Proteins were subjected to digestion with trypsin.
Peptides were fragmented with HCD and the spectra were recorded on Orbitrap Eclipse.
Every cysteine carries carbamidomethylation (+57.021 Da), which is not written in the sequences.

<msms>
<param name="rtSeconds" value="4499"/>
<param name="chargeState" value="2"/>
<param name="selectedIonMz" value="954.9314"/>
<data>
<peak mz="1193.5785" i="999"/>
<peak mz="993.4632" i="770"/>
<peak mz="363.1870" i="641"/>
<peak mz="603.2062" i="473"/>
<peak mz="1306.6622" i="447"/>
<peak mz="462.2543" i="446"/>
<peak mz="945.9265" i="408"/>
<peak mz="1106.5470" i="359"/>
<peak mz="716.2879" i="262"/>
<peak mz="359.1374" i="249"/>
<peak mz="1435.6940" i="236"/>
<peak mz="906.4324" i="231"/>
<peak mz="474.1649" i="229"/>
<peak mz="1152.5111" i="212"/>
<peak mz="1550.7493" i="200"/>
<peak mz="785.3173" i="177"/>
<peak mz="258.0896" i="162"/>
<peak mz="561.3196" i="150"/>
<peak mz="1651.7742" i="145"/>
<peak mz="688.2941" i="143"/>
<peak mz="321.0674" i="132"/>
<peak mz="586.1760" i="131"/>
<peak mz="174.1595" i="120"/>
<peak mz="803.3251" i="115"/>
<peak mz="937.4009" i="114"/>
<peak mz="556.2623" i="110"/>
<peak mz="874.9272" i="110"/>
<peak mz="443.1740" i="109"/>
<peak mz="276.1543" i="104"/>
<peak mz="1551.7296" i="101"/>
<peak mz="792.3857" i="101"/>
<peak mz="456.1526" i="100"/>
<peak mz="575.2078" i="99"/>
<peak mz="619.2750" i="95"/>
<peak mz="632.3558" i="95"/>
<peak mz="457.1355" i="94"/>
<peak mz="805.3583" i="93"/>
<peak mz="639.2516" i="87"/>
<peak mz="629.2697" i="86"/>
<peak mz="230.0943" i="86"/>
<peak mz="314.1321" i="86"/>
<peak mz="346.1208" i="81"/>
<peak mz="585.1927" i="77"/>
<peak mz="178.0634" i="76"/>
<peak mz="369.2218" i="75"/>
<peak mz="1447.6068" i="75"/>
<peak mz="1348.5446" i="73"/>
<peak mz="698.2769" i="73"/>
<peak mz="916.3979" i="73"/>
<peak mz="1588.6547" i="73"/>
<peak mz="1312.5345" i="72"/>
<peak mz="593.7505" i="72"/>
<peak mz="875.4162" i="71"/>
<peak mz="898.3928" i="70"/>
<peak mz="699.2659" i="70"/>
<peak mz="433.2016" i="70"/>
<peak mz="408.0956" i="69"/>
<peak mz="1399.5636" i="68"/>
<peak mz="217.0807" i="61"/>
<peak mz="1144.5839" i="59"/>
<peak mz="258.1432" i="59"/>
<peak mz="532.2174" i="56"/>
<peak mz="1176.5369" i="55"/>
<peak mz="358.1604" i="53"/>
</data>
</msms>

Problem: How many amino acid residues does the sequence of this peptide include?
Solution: Number of residues: 17.

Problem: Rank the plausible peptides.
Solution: CPTDELSLSNCAVVSEK
Chance of being right: 99%
Alternatives: none

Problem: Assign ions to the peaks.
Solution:
m/z 217.0807: int. TD
m/z 230.0943: a2
m/z 258.0896: b2
m/z 258.1432: y2-H2O
m/z 276.1543: y2
m/z 314.1321: int. PTD
m/z 346.1208: int. TDE
m/z 358.1604: int. DEL
m/z 359.1374: b3
m/z 363.1870: y3
m/z 443.1740: int. PTDE
m/z 456.1526: b4-H2O
m/z 462.2543: y4
m/z 474.1649: b4
m/z 556.2623: int. PTDEL
m/z 561.3196: y5
m/z 575.2078: a5
m/z 585.1927: b5-H2O
m/z 603.2062: b5
m/z 632.3558: y6
m/z 688.2941: a6
m/z 698.2769: b6-H2O
m/z 716.2879: b6
m/z 785.3173: b7-H2O
m/z 792.3857: y7
m/z 803.3251: b7
m/z 874.9272: y16++
m/z 898.3928: b8-H2O
m/z 906.4324: y8
m/z 916.3979: b8
m/z 945.9265: prec-H2O++
m/z 993.4632: y9
m/z 1106.5470: y10
m/z 1176.5369: y11-NH3
m/z 1193.5785: y11
m/z 1306.6622: y12
m/z 1348.5446: b12
m/z 1435.6940: y13
m/z 1447.6068: b13
m/z 1550.7493: y14
m/z 1651.7742: y15

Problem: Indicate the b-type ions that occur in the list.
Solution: b2, b3, b4, b5, b6, b7, b8, b12 and b13.

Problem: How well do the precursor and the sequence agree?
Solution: Theoretical m/z 954.9375; mass error -6.4 ppm.

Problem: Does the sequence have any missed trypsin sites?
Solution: No site was missed.